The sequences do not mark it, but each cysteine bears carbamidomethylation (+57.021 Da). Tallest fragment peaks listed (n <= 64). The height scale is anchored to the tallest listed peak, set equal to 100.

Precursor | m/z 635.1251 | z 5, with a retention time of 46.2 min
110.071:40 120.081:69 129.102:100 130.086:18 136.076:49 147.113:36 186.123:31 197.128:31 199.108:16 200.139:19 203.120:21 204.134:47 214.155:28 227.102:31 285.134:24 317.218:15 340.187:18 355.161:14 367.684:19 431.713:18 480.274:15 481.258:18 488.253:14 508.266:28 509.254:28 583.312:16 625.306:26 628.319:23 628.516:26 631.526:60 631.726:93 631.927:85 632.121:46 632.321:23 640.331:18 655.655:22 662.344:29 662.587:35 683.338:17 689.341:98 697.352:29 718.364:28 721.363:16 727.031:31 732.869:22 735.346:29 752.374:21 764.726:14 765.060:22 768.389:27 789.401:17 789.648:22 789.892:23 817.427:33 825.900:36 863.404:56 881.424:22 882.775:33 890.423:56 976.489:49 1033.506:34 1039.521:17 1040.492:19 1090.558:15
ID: QLFHPEQLITGKEDAANNYARGHYTIGK (confidence 0.99)
Mods: none; Calculated monoisotopic mass: 3170.5897 Da; Precursor error: -0.2 ppm; Cleavages seen: 16 of 27; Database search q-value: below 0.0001; Measured neutral mass: 3170.589 Da; Order not fixed by the main ion series: Q1-H4, P5-E6, G11-K12, Y19-T25
Labelled peaks: H immonium 110.071 | F immonium 120.081 | y1-H2O 129.102 | y1-NH3 130.086 | Y immonium 136.076 | y1 147.113 | y2-H2O 186.123 | PE-CO internal 199.108 | y2 204.134 | a2 214.155 | PE internal 227.102 | FH internal 285.134 | y3 317.218 | PEQ internal 355.161 | b6-H2O²⁺ 367.684 | b7-H2O²⁺ 431.713 | b8-H2O²⁺ 488.253 | b4-H2O 508.266 | b4-NH3 509.254 | y10²⁺ 583.312 | precursor-H2O⁵⁺ 631.526 | precursor-NH3⁵⁺ 631.726 | precursor-NH3⁵⁺ M+1 631.927 | y11²⁺ 640.331 | y18³⁺ 655.655 | y19³⁺ 689.341 | y12²⁺ 697.352 | y20³⁺ 727.031 | y13²⁺ 732.869 | b6-NH3 735.346 | b6 752.374 | y21³⁺ 764.726 | y21³⁺ M+1 765.060 | y14²⁺ 768.389 | y15²⁺ 825.900 | b7-NH3 863.404 | y16-H2O²⁺ 881.424 | y24³⁺ 882.775 | y16²⁺ 890.423 | b8-NH3 976.489 | y19²⁺ 1033.506

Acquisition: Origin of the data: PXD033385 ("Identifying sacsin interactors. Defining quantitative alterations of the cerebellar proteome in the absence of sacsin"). The study covers Homo sapiens and Mus musculus. Mouse cerebellum lysed in 8 M urea, in-solution trypsin digestion, label-free nLC-ESI-MS/MS on Orbitrap Exploris 480; sacsin immunoprecipitation eluates from differentiated SH-SY5Y cells analysed on Q Exactive HF. The digestion used trypsin. Peptides were fragmented with HCD.